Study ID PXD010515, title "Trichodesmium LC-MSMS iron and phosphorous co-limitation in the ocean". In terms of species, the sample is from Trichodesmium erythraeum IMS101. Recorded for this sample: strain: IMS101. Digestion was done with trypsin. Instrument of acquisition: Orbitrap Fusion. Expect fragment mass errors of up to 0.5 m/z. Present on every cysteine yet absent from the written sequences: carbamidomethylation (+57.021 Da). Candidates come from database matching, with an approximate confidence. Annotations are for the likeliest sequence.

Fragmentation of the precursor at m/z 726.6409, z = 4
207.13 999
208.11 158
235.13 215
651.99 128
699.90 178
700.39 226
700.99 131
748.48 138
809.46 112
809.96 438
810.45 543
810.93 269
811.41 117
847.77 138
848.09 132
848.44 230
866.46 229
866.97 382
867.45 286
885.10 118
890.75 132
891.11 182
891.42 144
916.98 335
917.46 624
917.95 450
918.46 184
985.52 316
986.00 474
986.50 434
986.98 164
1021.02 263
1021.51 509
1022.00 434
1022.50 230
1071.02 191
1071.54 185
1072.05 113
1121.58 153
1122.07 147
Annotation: 207.13 is a2 | 235.13 is b2 | 700.39 is y13 2+ | 809.46 is y23 3+ | 810.45 is y15 2+ | 847.77 is y24 3+ | 848.44 is y8 | 866.97 is y16 2+ | 890.75 is y25 3+ | 917.46 is y17 2+ | 986.00 is y18 2+ | 1021.51 is y19 2+ | 1071.02 is y20 2+ | 1071.54 is b10 | 1121.58 is y21 2+
Proposed sequence: SFEDALTVAHTIGYPVVVRPSYVLGGR, 0.99
Molecular formula: C133H207N35O38
Error: +0.1 ppm
Bond coverage: 12 of 26
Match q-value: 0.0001
Protein: Carbamoyl phosphate synthase large chain (carB, Q110M4)
Position in protein: 701-727
Protein's organism: Trichodesmium erythraeum
Residues whose order the peaks leave open: S1-F2, A5-L6, G13-Y14, P15-R19, P20-R27